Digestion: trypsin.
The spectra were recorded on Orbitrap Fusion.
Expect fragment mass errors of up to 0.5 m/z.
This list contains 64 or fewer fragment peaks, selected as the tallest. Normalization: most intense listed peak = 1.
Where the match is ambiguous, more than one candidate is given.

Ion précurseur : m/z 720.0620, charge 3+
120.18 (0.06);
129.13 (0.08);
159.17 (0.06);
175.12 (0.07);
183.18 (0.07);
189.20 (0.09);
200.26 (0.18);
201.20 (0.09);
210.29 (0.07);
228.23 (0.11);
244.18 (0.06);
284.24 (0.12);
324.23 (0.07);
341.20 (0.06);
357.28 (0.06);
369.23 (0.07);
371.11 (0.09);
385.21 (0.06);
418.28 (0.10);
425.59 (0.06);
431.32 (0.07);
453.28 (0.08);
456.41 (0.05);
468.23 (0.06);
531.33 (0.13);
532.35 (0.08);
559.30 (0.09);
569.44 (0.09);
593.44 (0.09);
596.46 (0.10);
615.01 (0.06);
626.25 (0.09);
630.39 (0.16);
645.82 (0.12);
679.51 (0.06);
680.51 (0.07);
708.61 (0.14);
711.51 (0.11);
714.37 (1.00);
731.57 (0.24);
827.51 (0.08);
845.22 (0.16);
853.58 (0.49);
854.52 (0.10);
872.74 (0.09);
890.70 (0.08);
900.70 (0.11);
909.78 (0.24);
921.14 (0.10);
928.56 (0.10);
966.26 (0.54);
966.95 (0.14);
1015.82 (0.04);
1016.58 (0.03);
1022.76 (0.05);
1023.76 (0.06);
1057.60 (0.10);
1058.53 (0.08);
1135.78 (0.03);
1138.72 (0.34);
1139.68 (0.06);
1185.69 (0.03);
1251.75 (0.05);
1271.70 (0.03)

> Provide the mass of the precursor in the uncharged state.
2157.164 Da, where the mass equals 3 times (m/z − 1.00728).

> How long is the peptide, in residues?
Residue count: 18.

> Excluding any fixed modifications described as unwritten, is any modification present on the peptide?
No, none to report.

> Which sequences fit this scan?
QVIENIFEKEGLQVLGWR (0.99)

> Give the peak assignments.
y1 at 175.12, y3 at 418.28, y4 at 531.33, y5 at 630.39, y8 at 928.56, y9 at 1057.60, y10 at 1185.69, y10++ at 593.44, y12++ at 731.57, y14++ at 845.22, y15++ at 909.78, y16++ at 966.26, y17++ at 1015.82, b2 at 228.23, b3 at 341.20, y7-H2O at 853.58, y15-H2O++ at 900.70, b3-NH3 at 324.23, b4-NH3 at 453.28, b7-NH3 at 827.51, b16-H2O++ at 890.70, a2 at 200.26, precursor-H2O+++ at 714.37, immonium F at 120.18, immonium W at 159.17, y9 isotope at 1058.53

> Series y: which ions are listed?
y1, y3, y4, y5, y8, y9, y10, y12, y14, y15, y16 and y17.

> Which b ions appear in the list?
b2 and b3.

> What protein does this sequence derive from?
Ferredoxin-dependent glutamate synthase 1, chloroplastic/mitochondrial (GLU1, Q9ZNZ7), residues 196 to 213 (other genes whose proteins hold it: 3).